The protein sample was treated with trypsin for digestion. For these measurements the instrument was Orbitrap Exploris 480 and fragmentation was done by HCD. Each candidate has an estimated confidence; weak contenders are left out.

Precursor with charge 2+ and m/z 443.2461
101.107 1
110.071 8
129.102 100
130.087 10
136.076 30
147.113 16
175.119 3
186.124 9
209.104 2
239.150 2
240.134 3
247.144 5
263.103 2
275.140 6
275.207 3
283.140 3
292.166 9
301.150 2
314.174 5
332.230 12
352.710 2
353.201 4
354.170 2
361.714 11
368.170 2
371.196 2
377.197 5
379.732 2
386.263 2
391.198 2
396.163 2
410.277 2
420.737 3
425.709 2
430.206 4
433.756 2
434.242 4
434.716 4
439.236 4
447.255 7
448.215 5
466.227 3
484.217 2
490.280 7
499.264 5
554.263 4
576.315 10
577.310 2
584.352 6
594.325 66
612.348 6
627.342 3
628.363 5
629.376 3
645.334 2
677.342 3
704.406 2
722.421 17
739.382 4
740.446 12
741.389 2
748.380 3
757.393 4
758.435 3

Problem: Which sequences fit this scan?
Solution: YKFDGKK
Estimated confidence: 99%

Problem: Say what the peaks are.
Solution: immonium K 101.107; y1-H2O 129.102; y1-NH3 130.087; immonium Y 136.076; y1 147.113; int. GK 186.124; int. FD 263.103; b2-NH3 275.140; y2 275.207; b2 292.166; int. DGK 301.150; y3 332.230; y6-H2O++ 352.710; y6-NH3++ 353.201; y6++ 361.714; int. KFD 391.198; precursor-H2O++ 434.242; b3 439.236; y4 447.255; b4 554.263; y5-H2O 576.315; y5 594.325; y6-H2O 704.406; y6 722.421; b6 739.382

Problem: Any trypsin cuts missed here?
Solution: 2, namely after K2 and K6.

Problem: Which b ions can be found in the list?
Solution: b2, b3, b4 and b6.

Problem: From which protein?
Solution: Putative flavodoxin (MMP0433, Q6M039, Methanococcus maripaludis), residues 98 to 104.

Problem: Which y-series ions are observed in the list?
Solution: y1, y2, y3, y4, y5 and y6.